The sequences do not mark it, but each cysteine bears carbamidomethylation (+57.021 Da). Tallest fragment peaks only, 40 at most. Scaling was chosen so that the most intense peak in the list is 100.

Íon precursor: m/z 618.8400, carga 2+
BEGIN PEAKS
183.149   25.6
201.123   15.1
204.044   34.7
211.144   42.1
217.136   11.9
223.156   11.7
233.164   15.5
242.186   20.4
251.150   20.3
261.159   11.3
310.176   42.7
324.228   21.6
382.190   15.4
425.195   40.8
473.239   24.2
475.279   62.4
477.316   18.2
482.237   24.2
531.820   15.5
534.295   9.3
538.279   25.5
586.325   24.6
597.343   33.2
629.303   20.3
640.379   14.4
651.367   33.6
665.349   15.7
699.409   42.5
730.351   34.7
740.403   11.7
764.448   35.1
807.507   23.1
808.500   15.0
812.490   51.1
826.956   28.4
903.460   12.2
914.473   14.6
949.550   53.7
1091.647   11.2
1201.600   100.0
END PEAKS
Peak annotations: y(2) +YK (310.176), y(3) +Y (473.239), y(4) +L (586.325), y(5) +L (699.409), y(6) +I (812.490), y(7) +H (949.550), y(7)^2+ (475.279), y(8)^2+ +I (531.820), b(3) +(+43.01)-MIH (425.195), b(4) +I (538.279), b(5) +L (651.367), b(6) +L (764.448), int(IH-CO) (223.156), int(IH) (251.150), int(IHIL) (477.316)
Assignment: (+43.01)-MIHILLYYK
Assignment confidence: high, 90%
Other candidates: none in contention
Measured neutral mass: 1235.665 Da
Order not fixed by the main ion series: Y8-K9

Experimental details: Species of origin: Homo sapiens. Sample details: strain: U87 glioma cell line; genotype: EGFRvIII mutant; treatment: erlotinib; extract: phosphotyrosine immunoprecipitation. The protease here was trypsin. How were the ions fragmented? By HCD.